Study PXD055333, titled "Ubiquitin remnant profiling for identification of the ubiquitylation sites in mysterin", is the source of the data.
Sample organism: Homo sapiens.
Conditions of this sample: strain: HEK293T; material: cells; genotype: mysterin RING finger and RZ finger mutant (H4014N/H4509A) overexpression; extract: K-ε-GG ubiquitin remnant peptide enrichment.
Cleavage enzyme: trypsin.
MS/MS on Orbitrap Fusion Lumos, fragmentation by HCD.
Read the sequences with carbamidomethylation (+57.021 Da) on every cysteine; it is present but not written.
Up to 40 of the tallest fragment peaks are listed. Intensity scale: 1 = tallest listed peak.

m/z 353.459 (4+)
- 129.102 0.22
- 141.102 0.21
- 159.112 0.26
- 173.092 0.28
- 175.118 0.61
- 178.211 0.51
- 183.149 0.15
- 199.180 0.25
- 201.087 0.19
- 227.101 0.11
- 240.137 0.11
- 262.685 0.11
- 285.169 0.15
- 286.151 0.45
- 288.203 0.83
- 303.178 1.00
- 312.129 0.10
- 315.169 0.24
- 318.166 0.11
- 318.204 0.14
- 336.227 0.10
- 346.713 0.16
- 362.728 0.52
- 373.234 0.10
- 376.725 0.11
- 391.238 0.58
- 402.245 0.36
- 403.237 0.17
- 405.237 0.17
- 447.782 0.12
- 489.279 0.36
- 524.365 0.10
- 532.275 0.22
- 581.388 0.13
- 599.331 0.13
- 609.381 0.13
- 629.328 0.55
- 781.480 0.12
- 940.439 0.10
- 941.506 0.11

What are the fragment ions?
175.118 y1, 303.178 y2, 402.245 y3, 489.279 y4, 201.087 b2, 599.331 b4, 405.237 b6 2+, 285.169 y2-H2O, 286.151 y2-NH3, 173.092 a2, 315.169 SVQ internal, 609.381 K(+114.04)RPI internal

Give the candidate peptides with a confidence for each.
AEK(+114.04)RPILSVQR, probability 0.99